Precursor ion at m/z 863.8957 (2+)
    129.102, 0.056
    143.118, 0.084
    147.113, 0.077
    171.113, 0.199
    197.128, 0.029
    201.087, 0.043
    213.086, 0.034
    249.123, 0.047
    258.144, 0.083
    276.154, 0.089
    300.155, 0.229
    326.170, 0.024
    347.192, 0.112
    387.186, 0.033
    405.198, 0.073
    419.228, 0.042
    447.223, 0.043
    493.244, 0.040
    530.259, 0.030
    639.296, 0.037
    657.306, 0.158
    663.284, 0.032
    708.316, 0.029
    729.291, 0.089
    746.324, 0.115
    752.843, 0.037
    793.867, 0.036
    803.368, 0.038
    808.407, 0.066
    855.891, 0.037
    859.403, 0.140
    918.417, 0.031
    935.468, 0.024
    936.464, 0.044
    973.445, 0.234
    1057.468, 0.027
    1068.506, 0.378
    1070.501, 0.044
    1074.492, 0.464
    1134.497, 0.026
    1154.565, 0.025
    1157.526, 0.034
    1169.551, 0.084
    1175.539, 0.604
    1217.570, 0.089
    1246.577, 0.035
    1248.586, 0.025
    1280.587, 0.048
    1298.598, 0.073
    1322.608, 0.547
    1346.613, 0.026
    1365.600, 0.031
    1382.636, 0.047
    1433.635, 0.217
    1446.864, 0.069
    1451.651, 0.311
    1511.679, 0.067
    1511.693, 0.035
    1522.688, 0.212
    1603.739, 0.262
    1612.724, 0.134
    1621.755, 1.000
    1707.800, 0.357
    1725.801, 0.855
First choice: VAEFTTNLM[Carbamidomethyl]EEEEK
P(correct): 70%
Close rivals: anything else - 30%
Measured neutral mass: 1725.777 Da
Peak annotations: y1-H2O (129.102); a2 (143.118); y1 (147.113); b2 (171.113); y2-H2O (258.144); y2 (276.154); b3 (300.155); y3-H2O (387.186); y3 (405.198); a4 (419.228); b4 (447.223); b5-H2O (530.259); y5 (663.284); b7-NH3 (746.324); b10-H2O (1175.539); y10 (1280.587); b11 (1322.608); b12-H2O (1433.635); b12 (1451.651)

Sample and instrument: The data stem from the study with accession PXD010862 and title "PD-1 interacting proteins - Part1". Organism: Mus musculus. Recorded for this sample: material: CD4+ effector T cells; extract: Strep-Tactin affinity purification of PD-1 complexes. Cleaved with trypsin. The instrument in this experiment was Orbitrap Fusion Lumos. Fragments with a clear isotope pattern were recalculated as singly charged ions.